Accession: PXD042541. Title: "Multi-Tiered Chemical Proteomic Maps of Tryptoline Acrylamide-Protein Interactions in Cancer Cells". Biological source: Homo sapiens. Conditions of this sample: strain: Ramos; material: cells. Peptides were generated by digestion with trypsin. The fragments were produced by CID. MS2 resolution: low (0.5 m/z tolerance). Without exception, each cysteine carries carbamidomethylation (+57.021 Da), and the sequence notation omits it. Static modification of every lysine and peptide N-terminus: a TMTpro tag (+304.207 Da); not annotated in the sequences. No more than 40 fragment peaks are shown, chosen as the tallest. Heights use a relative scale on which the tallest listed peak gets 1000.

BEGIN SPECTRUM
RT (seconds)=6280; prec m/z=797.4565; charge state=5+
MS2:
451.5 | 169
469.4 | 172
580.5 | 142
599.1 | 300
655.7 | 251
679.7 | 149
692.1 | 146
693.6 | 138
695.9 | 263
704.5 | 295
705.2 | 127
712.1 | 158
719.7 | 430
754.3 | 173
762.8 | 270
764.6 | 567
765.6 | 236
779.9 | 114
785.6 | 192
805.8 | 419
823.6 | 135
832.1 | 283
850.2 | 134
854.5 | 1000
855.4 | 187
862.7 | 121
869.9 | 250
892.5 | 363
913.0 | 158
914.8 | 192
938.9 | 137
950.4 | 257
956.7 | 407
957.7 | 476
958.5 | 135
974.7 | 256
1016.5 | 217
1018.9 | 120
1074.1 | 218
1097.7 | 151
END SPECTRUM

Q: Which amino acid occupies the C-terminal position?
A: Lysine (K).

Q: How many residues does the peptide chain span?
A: The peptide has 24 residues.

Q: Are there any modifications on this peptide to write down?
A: Nope.

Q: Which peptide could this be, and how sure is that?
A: KSLPEEDVAEIQHAEEFLIKPESK (confidence 99%)

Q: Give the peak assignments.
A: 451.5 is y1; 469.4 is b3++; 599.1 is y5++; 655.7 is y6++; 679.7 is y12+++; 704.5 is b7++; 712.1 is y7++; 719.7 is b14+++; 764.6 is y4; 765.6 is y4 M+1; 785.6 is y8++; 805.8 is b16+++; 850.2 is y9++; 854.5 is b17+++ or b10++; 892.5 is b18+++; 974.7 is b12++; 1016.5 is y21+++ or b4-H2O; 1018.9 is y12++

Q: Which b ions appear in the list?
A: b3, b7, b12, b14, b16 and b18.